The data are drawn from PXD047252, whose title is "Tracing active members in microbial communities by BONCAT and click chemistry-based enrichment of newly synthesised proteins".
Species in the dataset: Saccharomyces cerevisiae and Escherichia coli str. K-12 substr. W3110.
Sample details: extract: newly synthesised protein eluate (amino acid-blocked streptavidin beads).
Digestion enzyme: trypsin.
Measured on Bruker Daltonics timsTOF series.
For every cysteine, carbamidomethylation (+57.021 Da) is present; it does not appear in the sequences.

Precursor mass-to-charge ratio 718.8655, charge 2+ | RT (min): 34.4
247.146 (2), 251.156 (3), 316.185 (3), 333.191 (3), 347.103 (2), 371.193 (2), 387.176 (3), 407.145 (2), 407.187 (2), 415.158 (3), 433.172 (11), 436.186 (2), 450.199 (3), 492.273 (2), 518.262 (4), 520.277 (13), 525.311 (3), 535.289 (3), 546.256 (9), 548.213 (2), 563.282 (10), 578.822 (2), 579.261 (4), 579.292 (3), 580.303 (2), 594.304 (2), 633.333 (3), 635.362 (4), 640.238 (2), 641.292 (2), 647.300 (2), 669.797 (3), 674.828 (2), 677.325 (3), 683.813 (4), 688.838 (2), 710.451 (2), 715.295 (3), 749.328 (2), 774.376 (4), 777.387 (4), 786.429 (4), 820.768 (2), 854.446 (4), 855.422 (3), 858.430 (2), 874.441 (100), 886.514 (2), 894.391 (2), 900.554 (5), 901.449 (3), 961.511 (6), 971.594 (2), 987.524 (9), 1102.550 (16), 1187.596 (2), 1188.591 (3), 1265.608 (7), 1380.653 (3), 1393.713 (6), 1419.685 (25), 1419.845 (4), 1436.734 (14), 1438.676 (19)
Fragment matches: 333.191 -> y3 +SAR | 579.261 -> y5 +MD | 777.387 -> y7 +VV | 874.441 -> y8 +P | 987.524 -> y9 +I | 1102.550 -> y10 +D | 1265.608 -> y11 +Y | 450.199 -> b3 +(+43.01)-KYD | 563.282 -> b4 +I | 433.172 -> b3-NH3 | 546.256 -> b4-NH3 | 371.193 -> b6-H2O(2+) | 535.289 -> a4
Possible identities:
  (+43.01)-KYDIPVVMDSAR, probability 55%
  K(+43.01)YDIPVVMDSAR, probability 35%
From protein: Tryptophanase (tnaA, Q8XB34)
Protein's organism: Escherichia coli
Precursor neutral mass: 1435.716 Da